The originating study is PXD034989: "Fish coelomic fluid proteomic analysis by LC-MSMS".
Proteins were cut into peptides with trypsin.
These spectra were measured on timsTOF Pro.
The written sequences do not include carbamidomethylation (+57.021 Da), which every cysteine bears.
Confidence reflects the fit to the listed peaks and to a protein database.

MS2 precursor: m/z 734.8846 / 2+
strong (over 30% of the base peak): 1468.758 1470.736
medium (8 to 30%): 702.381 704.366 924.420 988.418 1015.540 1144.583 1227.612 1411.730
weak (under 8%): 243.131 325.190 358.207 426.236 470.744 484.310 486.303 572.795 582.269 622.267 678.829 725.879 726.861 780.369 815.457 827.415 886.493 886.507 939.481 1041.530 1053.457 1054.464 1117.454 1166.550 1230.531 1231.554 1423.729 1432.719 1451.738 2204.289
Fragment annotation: 325.190 -> b4, 358.207 -> y3, 486.303 -> y4, 572.795 -> y10(2+), 702.381 -> y6, 725.879 -> parent-H2O(2+), 815.457 -> y7, 886.493 -> y8, 1015.540 -> y9, 1144.583 -> y10, 1411.730 -> y13, 1468.758 -> parent
Candidate peptides:
- GPGLEEALTDKPNK, 99%
Mods: none | Elemental formula: C63H105N17O23 | Theoretical neutral mass: 1467.7569 Da | Precursor error: -1.5 ppm | Bond coverage: 8 of 13 | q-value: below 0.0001 | Observed mass: 1467.755 Da | Order taken from the database: P2-L4, T9-D10, P12-K14